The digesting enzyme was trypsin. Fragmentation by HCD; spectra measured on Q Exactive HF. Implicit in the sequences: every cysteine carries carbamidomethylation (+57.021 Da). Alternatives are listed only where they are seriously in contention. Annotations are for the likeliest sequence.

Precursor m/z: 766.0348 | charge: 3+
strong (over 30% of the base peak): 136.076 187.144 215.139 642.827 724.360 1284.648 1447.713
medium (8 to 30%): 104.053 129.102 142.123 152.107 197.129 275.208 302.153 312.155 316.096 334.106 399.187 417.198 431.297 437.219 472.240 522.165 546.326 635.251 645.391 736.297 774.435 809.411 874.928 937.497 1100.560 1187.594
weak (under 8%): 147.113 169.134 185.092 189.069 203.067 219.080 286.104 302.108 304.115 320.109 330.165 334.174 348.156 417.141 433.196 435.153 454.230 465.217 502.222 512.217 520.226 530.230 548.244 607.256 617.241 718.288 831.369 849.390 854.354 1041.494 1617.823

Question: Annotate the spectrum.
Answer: 1284.648 (y11) | 136.076 (immonium Y) | 642.827 (y11++) | 187.144 (a2) | 724.360 (y12++) | 215.139 (b2) | 1447.713 (y12) | 302.153 (int MGI) | 937.497 (y8) | 431.297 (y4) | 1187.594 (y10) | 809.411 (y14++) | 312.155 (b3-H2O) | 874.928 (y15++) | 774.435 (y7) | 645.391 (y6) | 334.106 (int DSM) | 1100.560 (y9) | 546.326 (y5) | 417.198 (b4) | 129.102 (y1-H2O) | 275.208 (y2) | 316.096 (int DSM-H2O) | 104.053 (immonium M) | 399.187 (b4-H2O) | 197.129 (b2-H2O) | 736.297 (b7) | 304.115 (int TDS) | 530.230 (b5-H2O) | 1617.823 (y14) | 286.104 (int TDS-H2O) | 348.156 (int YPS) | 718.288 (b7-H2O) | 334.174 (int GIY) | 189.069 (int MG) | 147.113 (y1) | 330.165 (b3) | 548.244 (b5) | 465.217 (int MGIY) | 320.109 (int MMG) | 185.092 (int PS) | 831.369 (b8-H2O) | 435.153 (int TDSM) | 203.067 (int DS) | 219.080 (int SM) | 849.390 (b8) | 433.196 (int MMGI)

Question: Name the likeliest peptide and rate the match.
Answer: LTDSMMGIYPSYYEVDGVKK - firm, 99%

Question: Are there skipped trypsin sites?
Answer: Total missed: 1 (after K19).

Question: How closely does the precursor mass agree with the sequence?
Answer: Calculated m/z: 766.0340; error: +1.0 ppm.